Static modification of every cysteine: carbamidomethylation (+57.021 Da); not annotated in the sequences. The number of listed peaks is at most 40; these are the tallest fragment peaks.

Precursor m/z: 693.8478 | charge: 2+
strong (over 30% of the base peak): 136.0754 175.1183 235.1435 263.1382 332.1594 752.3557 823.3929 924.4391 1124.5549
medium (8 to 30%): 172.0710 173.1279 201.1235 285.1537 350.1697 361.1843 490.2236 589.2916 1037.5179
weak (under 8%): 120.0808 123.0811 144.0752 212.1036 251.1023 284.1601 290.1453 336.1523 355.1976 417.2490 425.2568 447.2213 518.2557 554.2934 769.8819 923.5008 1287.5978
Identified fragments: {"y1+": 175.1183, "y2+": 290.1453, "y3+": 361.1843, "y4+": 490.2236, "y5+": 589.2916, "y6+": 752.3557, "y7+": 823.3929, "y8+": 924.4391, "y9+": 1037.5179, "y10+": 1124.5549, "b2+": 263.1382, "b3+": 350.1697, "b3-H2O+": 332.1594, "a2+": 235.1435, "internal SI-CO": 173.1279, "internal SI": 201.1235, "internal YS": 251.1023, "internal TAY": 336.1523, "imm(Y)": 136.0754}
Possible sequences:
#1 VYSITAYVEADR - high
Modifications: none; Share of listed intensity explained: 88%; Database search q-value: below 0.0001; Protein match: Chalcone-flavonone isomerase family protein (CHLRE_12g517100v5, A0A2K3D3T8); Position in protein: 85-96; Observed mass: 1385.681 Da; Stretches of unproven order: V1-Y2

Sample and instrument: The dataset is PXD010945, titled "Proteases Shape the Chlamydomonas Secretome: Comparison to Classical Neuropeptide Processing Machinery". Taxonomy: Chlamydomonas reinhardtii. Conditions of this sample: material: soluble secretome of mating gametes; extract: SDS-PAGE gel slice, tryptic digest. Digested with trypsin. MS/MS acquired on Orbitrap Fusion.